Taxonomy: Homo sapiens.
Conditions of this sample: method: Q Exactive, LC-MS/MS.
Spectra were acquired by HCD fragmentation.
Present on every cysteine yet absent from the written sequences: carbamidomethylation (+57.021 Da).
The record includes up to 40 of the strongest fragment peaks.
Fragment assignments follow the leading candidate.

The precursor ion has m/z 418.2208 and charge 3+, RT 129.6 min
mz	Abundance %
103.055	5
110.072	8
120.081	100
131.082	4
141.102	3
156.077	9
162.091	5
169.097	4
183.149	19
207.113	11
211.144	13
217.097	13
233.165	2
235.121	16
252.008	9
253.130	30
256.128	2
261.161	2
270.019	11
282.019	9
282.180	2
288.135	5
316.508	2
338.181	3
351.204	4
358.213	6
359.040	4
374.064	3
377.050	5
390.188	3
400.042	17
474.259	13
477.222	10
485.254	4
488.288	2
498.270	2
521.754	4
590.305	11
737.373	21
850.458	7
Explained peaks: 156.077 y1 +H | 253.130 y2 +P | 390.188 y3 +H | 477.222 y4 +S | 590.305 y5 +L | 737.373 y6 +F | 850.458 y7 +L | 474.259 y8^2 +P | 316.508 y8^3 | 235.121 y2-18 | 217.097 b2-18 | 288.135 b3-18 | 498.270 b5-18 | 207.113 a2 | 141.102 int(AP-28) | 169.097 int(AP) | 183.149 int(PL-28) | 211.144 int(PL) | 233.165 int(LF-28) | 256.128 int(SAP) | 261.161 int(LF) | 282.180 int(APL) | 338.181 int(LSH) | 358.213 int(PLF) | 485.254 int(FLSH) | 110.072 H immonium | 120.081 F immonium
Possible identities: {"FSAPLFLSHPH": "firm"}
Modifications: none; Elemental formula: C61H85N15O14; Monoisotopic mass: 1251.6400 Da; Bonds covered: 8 of 10; Protein match: Scavenger receptor class B member 1 (SCARB1, Q8WTV0); Measured neutral mass: 1251.641 Da